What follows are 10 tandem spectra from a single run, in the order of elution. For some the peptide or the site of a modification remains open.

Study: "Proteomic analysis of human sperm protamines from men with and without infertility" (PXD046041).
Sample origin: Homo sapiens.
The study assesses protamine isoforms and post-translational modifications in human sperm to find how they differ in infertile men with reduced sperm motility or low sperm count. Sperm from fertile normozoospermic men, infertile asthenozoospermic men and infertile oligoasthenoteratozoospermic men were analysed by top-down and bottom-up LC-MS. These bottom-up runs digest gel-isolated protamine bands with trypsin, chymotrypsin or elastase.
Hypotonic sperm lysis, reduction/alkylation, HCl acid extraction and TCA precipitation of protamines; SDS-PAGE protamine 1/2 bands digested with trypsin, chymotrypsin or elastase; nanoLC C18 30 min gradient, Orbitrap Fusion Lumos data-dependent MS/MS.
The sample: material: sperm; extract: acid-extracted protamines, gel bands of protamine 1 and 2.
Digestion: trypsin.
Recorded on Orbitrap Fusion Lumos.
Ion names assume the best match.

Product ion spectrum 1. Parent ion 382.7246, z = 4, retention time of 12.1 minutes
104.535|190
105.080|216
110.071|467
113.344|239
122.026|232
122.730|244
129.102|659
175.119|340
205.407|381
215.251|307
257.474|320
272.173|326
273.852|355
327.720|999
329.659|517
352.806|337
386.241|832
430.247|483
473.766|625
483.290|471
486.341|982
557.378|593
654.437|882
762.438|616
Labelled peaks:
| m/z | ion |
|---|---|
| 110.07 | immonium H |
| 129.10 | y1-18 |
| 386.24 | b4 |
| 430.25 | y7^2+ |
| 473.77 | y8^2+ |
| 483.29 | b5 |
| 762.44 | y6 |
ID: KAVSPVSPPQHRPK (90%)
Precursor error: +0.8 ppm
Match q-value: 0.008
Protein match: Spermatogenesis-associated protein 31C1 (SPATA31C1, P0DKV0)
Position in protein: 1165-1178
Stretches of unproven order: K1-S4, P9-K14

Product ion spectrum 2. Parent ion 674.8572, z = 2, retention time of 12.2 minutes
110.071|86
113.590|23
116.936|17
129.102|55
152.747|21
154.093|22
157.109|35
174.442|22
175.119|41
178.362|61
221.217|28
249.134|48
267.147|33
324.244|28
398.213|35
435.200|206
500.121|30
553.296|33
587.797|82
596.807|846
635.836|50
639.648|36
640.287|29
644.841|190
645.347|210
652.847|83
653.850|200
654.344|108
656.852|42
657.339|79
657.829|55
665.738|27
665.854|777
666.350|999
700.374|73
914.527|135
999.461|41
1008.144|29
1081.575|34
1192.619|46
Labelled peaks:
| m/z | ion |
|---|---|
| 157.11 | y1-18 |
| 175.12 | y1 |
| 435.20 | b3 |
| 587.80 | b10^2+ |
| 596.81 | y10^2+ |
| 665.85 | prec-18^2+ |
| 666.35 | prec-17^2+ |
| 914.53 | y8 |
| 1192.62 | y10 |
ID: RYDQAVTRPSR (65%)

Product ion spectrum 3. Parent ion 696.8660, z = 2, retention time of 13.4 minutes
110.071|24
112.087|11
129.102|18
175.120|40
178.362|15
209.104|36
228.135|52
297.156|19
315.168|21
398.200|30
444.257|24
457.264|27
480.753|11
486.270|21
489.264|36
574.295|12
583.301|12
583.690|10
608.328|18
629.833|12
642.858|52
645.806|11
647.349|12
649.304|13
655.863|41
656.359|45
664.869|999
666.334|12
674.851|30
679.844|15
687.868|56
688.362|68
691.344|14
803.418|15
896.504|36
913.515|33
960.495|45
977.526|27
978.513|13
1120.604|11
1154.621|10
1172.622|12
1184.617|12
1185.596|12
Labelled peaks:
| m/z | ion |
|---|---|
| 112.09 | immonium R-17 |
| 175.12 | y1 |
| 228.14 | b2 |
| 297.16 | b3-18 |
| 315.17 | b3 |
| 398.20 | b4-18 |
| 457.26 | y8-64^2+ |
| 480.75 | y8-17^2+ |
| 489.26 | y8^2+ |
| 574.30 | y10-18^2+ |
| 583.30 | y10^2+ |
| 649.30 | y5-17 |
| 664.87 | prec-64^2+ |
| 666.33 | y5 |
| 687.87 | prec-18^2+ |
| 688.36 | prec-17^2+ |
| 960.50 | y8-17 |
| 977.53 | y8 |
| 1154.62 | b11-64 |
ID: LNSTPTITSM[Oxidation]RR (90%)
Precursor error: -1.2 ppm
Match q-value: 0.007
Protein match: Cilia- and flagella-associated protein 276 (CFAP276, Q5T5A4)
Position in protein: 47-58
Stretches of unproven order: L1-N2, P5-I7, T8-R11

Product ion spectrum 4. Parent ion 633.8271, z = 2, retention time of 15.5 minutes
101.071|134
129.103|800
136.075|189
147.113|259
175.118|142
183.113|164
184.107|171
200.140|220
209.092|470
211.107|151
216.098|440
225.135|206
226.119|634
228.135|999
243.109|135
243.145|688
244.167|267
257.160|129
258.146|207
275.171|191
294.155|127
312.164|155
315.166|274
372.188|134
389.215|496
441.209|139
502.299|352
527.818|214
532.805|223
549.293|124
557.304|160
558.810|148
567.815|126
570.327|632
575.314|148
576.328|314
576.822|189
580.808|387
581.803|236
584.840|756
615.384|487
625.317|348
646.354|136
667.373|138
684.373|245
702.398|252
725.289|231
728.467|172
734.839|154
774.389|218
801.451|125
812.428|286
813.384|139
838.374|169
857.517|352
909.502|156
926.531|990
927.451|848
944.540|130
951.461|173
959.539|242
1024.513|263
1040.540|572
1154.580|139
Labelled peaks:
| m/z | ion |
|---|---|
| 101.07 | immonium Q |
| 129.10 | y1-18 |
| 147.11 | y1 |
| 225.14 | b2-18 |
| 226.12 | b2-17 |
| 243.15 | b2 |
| 257.16 | y2-18 |
| 258.15 | y2-17 |
| 275.17 | y2 |
| 312.16 | b3-98 |
| 372.19 | y3-17 |
| 389.22 | y3 |
| 441.21 | b4-98 |
| 502.30 | y4 |
| 527.82 | y9-98^2+ |
| 584.84 | prec-98^2+ |
| 615.38 | y5 |
| 625.32 | prec-17^2+ |
| 667.37 | b6-98 |
| 728.47 | y6 |
| 857.52 | y7 |
| 926.53 | y8-98 |
| 1024.51 | y8 |
ID: NKS[Phospho]EILLNQK (99%)
Precursor error: +1.2 ppm
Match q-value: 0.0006
Protein match: Cilia- and flagella-associated protein 276 (CFAP276, Q5T5A4)
Position in protein: 89-98
Stretches of unproven order: N1-K2

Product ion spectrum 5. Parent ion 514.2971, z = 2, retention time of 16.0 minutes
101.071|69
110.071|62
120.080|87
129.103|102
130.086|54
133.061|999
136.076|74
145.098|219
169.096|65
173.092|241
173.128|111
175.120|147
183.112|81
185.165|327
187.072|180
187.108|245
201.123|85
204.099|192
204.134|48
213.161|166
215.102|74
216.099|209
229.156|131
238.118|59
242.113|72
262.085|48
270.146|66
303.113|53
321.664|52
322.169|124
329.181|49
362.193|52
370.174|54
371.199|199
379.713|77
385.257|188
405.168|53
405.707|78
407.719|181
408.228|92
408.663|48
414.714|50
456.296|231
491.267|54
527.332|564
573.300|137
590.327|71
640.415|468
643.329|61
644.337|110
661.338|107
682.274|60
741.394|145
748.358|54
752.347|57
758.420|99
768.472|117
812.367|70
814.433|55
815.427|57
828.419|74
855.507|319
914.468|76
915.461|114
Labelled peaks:
| m/z | ion |
|---|---|
| 101.07 | immonium Q |
| 145.10 | a2 |
| 173.09 | b2 |
| 175.12 | y1 |
| 242.11 | b3-18 |
| 329.18 | internal-SQL |
| 370.17 | b4-18 |
| 385.26 | y3 |
| 456.30 | y4 |
| 527.33 | y5 |
| 640.42 | y6 |
| 768.47 | y7 |
| 855.51 | y8 |
ID: TASQLAAPIR (99%)
Precursor error: -2.5 ppm
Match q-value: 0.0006
Protein match: Isoform 2 of Testis-expressed basic protein 1 (TSBP1, Q5SRN2-2)
Position in protein: 184-193
Stretches of unproven order: T1-A2, P8-I9

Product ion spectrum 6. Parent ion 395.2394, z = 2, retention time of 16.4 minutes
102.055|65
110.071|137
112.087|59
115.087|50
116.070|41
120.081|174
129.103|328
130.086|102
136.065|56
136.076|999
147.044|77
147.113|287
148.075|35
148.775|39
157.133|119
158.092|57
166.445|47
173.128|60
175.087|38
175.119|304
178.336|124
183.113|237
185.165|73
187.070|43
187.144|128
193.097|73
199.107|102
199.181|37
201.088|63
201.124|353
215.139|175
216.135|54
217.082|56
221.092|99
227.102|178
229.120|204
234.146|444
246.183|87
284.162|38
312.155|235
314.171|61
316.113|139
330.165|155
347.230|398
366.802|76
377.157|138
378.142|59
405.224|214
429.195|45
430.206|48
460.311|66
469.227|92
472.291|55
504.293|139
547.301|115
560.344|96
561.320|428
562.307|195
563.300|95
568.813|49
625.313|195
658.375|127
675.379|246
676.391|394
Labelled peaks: no assignments
ID: none found

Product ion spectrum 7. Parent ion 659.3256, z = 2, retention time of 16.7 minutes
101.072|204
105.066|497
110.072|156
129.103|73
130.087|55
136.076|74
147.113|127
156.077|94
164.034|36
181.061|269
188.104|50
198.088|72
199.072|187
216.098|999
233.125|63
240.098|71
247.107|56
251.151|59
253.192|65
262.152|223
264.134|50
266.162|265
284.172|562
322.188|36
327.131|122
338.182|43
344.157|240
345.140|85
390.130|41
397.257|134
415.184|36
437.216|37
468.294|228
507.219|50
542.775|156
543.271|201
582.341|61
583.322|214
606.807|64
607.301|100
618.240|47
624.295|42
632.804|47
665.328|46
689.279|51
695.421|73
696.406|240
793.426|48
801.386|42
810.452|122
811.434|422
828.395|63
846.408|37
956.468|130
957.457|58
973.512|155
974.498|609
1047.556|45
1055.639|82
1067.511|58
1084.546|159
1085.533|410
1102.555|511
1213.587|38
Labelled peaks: no assignments
ID: no reliable match
Part of the spectrum fits: SQQYDLNALHK, 2+, precursor 658.83. Ions: y1 147.11, b2 216.10, y2 284.17, b3 344.16, y3 397.26, y4 468.29, b4 507.22, y6 695.42, y7 810.45, y8 973.51

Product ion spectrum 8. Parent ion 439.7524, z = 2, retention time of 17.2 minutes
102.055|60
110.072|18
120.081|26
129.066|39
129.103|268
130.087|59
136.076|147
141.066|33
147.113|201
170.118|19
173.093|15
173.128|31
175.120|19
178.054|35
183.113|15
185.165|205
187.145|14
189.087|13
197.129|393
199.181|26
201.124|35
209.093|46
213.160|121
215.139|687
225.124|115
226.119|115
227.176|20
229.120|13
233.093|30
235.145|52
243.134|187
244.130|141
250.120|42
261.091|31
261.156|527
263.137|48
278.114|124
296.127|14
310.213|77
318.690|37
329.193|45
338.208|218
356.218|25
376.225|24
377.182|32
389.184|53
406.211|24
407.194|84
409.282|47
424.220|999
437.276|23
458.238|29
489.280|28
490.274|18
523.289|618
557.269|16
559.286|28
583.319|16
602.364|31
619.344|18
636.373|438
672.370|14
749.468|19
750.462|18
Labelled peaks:
| m/z | ion |
|---|---|
| 102.06 | a1 |
| 120.08 | immonium F |
| 129.10 | y1-18 |
| 130.09 | y1-17 |
| 147.11 | y1 |
| 215.14 | a2 |
| 225.12 | b2-18 |
| 243.13 | b2 |
| 318.69 | y5^2+ |
| 338.21 | b3-18 |
| 356.22 | b3 |
| 377.18 | internal-QTF |
| 523.29 | y4 |
| 619.34 | y5-17 |
| 636.37 | y5 |
| 749.47 | y6 |
ID: ELIQTFK (35%)

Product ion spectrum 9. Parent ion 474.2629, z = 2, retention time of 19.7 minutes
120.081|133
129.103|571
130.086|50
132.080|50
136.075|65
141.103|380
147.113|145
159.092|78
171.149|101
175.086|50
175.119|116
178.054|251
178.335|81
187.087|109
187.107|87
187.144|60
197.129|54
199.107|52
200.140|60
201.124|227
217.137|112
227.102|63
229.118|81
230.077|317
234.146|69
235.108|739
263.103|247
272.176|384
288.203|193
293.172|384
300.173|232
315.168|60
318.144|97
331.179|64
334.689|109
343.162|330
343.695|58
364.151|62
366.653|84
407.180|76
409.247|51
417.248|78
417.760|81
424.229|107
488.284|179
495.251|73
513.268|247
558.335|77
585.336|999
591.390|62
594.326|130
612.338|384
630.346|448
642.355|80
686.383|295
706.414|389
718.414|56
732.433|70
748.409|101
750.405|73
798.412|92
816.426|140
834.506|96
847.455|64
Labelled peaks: no assignments
ID: no peptide assigned

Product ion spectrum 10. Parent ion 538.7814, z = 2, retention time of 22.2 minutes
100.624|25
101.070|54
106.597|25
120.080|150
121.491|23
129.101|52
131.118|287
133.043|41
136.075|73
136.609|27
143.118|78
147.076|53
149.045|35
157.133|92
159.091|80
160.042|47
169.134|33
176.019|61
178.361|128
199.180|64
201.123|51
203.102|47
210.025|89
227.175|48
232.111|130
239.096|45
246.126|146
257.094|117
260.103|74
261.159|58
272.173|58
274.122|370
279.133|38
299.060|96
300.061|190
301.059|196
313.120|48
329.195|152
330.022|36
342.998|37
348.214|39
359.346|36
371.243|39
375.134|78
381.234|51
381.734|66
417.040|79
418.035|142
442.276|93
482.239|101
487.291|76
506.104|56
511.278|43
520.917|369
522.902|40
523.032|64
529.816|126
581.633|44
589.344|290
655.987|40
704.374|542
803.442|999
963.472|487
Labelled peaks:
| m/z | ion |
|---|---|
| 120.08 | immonium F |
| 133.04 | immonium C(cam) |
| 246.13 | a2 |
| 261.16 | internal-FL |
| 272.17 | y2 |
| 274.12 | b2 |
| 329.20 | y3 |
| 375.13 | internal-C[Carbamidomethyl]VD |
| 442.28 | y4 |
| 482.24 | y8^2+ |
| 589.34 | y5 |
| 704.37 | y6 |
| 803.44 | y7 |
| 963.47 | y8 |
ID: IC[Carbamidomethyl]VDFLGPR (99%)
Precursor error: -0.2 ppm
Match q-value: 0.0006
Protein match: Sperm-associated antigen 11B (SPAG11B, Q08648)
Position in protein: 86-94
Stretches of unproven order: P8-R9